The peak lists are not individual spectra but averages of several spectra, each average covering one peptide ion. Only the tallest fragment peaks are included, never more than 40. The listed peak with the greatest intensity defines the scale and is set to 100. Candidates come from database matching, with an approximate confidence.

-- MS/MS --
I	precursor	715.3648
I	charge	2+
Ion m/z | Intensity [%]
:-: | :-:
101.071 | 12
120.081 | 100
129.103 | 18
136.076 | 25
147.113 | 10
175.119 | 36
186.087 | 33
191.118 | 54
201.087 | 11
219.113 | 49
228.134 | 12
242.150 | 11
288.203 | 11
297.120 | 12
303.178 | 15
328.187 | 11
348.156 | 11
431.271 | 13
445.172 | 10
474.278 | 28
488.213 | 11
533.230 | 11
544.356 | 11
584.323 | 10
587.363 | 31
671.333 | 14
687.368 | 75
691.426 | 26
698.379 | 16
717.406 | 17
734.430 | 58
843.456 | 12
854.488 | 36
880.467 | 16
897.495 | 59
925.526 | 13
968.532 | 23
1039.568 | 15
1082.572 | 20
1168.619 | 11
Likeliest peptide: FAENAYFIK(+43.01)QR (confidence 0.99)
PTMs: carbamylation on K9
Elemental formula: C66H96N18O18
Monoisotopic mass: 1428.7150 Da
Share of listed intensity explained: 64%
Bond coverage: 9 of 10
Protein's organism: Escherichia coli
Order not fixed by the main ion series: F1-A2
Annotated peaks:
imm. Q	101.071
imm. F	120.081
imm. Y	136.076
y1	175.119
NA internal	186.087
a2	191.118
AE internal	201.087
b2	219.113
y2	303.178
b3	348.156
b4-NH3	445.172
y3	474.278
b5	533.230
y4	587.363
y5-NH3	717.406
y5	734.430
y6-NH3	880.467
y6	897.495
y7	968.532
y8	1082.572

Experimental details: Source species: Escherichia coli. Which fragmentation method? HCD.